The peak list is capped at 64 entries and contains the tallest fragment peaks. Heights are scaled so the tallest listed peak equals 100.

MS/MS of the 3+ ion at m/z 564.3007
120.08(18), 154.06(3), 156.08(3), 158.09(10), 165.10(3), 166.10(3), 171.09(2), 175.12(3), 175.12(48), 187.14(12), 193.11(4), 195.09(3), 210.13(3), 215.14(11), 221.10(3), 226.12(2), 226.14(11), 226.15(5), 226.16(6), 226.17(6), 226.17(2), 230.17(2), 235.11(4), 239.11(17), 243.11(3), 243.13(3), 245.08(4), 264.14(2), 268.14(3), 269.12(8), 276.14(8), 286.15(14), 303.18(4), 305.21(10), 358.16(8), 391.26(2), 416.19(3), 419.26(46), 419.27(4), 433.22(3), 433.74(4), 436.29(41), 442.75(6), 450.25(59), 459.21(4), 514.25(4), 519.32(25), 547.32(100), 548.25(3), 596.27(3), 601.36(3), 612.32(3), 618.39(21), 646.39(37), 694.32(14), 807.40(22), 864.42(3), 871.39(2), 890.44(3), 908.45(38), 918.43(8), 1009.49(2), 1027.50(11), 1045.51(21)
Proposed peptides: {"[+304.2071]-NQVHTLEDFQR": "99%"}
PTMs: a TMTpro tag on the N-terminus
Formula: C67[13C]7H116N20[15N]2O23
Error: +2.6 ppm
Matched intensity: 80%
Cleavages seen: 9 of 10
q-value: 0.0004
Taxon: Rattus norvegicus
Neutral mass: 1689.880 Da
Residues the ladder does not order: E7-D8
Fragment annotation: y1 +R 175.12; y2 +Q 303.18; y3 +F 450.25; y5 +ED 694.32; y6 +L 807.40; y7 +T 908.45; y8 +H 1045.51; b1 +[+304.2071]-N 419.26; b2 +Q 547.32; b3 +V 646.39; b5++ +HT 442.75; y1-NH3 158.09; y2-NH3 286.15; y3-NH3 433.22; y4-NH3 548.25; y7-H2O 890.44; y8-H2O 1027.50; y8-H2O++ 514.25; b5-H2O++ 433.74; b8-H2O++ 612.32; a1 391.26; a2 519.32; a3 618.39; internal TL-CO 187.14; internal TL 215.14; internal HT-H2O 221.10; internal HT 239.11; internal LE 243.13; internal ED 245.08; internal FQ 276.14; internal LED 358.16; internal TLED 459.21; immonium F 120.08; tag ion 305.21

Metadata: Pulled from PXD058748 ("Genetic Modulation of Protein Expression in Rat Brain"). Source species: Rattus norvegicus. Conditions of this sample: material: whole brain. The digestion used trypsin. Instrument and fragmentation method: Orbitrap Fusion, HCD.